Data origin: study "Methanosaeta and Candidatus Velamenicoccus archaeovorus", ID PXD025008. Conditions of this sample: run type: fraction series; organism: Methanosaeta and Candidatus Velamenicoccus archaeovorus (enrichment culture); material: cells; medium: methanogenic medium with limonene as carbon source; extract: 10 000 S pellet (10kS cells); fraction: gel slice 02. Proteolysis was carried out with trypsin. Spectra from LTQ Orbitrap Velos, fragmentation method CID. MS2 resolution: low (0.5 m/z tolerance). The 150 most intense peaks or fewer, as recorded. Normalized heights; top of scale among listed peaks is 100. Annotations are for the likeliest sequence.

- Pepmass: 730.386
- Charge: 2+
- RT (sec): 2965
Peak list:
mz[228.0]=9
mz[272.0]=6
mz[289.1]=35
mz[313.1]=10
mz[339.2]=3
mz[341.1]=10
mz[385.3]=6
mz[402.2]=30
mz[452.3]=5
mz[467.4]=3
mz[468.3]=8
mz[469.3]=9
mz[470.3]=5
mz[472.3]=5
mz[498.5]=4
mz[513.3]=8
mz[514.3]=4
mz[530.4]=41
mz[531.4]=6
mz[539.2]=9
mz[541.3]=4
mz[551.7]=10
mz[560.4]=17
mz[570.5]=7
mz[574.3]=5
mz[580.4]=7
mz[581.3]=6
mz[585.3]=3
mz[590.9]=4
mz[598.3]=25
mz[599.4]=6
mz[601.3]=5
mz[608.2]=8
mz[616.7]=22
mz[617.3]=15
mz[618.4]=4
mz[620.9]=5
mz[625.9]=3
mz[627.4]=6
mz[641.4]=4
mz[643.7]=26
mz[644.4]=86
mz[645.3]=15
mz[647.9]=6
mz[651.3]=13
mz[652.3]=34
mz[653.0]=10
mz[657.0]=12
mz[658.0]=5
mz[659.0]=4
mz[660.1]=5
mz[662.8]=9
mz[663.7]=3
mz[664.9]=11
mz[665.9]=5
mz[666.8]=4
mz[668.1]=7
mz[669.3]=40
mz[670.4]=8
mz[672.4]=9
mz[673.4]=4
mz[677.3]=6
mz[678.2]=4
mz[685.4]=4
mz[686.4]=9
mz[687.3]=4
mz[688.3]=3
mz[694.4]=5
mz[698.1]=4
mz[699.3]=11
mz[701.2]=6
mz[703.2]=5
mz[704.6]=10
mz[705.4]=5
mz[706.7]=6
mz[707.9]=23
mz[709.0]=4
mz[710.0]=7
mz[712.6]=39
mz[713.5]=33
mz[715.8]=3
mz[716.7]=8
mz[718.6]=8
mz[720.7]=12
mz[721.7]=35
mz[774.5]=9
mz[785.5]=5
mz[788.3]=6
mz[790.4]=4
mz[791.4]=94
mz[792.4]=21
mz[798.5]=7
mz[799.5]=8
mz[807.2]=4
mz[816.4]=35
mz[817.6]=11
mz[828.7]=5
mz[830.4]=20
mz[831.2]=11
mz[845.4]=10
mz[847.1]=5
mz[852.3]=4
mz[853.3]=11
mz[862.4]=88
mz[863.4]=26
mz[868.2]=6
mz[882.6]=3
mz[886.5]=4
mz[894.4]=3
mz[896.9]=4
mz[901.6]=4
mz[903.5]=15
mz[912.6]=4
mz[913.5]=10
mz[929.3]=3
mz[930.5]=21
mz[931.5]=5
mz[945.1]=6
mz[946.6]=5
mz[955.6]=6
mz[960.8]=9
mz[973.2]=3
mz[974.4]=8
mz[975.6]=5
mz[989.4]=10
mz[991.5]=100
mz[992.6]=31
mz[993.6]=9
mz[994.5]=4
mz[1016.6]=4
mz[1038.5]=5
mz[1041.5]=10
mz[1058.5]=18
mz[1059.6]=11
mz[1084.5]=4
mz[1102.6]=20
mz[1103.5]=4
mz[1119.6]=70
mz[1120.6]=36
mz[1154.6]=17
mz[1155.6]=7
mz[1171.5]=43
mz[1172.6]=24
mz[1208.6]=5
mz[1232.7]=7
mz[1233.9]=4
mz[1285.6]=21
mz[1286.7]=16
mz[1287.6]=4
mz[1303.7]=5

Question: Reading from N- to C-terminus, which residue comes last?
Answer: Arginine, i.e. R.

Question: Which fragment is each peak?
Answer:
y2+ 289.1
y3+ 402.2
y4+ 530.4
y5+ 644.4
y6+ 791.4
y7+ 862.4
y8+ 991.5
y9+ 1119.6
y9++ 560.4
y10+ 1232.7
y11+ 1303.7
b3+ 228.0
b4+ 341.1
b5+ 469.3
b6+ 598.3
b7+ 669.3
b8+ 816.4
b9+ 930.5
b10+ 1058.5
b11+ 1171.5
b12+ 1285.6
y5-NH3+ 627.4
y8-NH3+ 974.4
b5-NH3+ 452.3
b6-H2O+ 580.4
b7-H2O+ 651.3
b8-H2O+ 798.5
b8-NH3+ 799.5
b9-NH3+ 913.5
b10-NH3+ 1041.5
b11-NH3+ 1154.6
a4+ 313.1
y11++ or b7-NH3+ 652.3
p-H2O++ 721.7
y4+ isotope 531.4
b6+ isotope 599.4
y5+ isotope 645.3
b7+ isotope 670.4
y6+ isotope 792.4
b8+ isotope 817.6
y7+ isotope 863.4
b9+ isotope 931.5
y8+ isotope 992.6
b10+ isotope 1059.6
y9+ isotope 1120.6
b11-NH3+ isotope 1155.6
b11+ isotope 1172.6
y10+ isotope 1233.9

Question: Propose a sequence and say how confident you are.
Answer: GVAIQEAFNQINR, 99%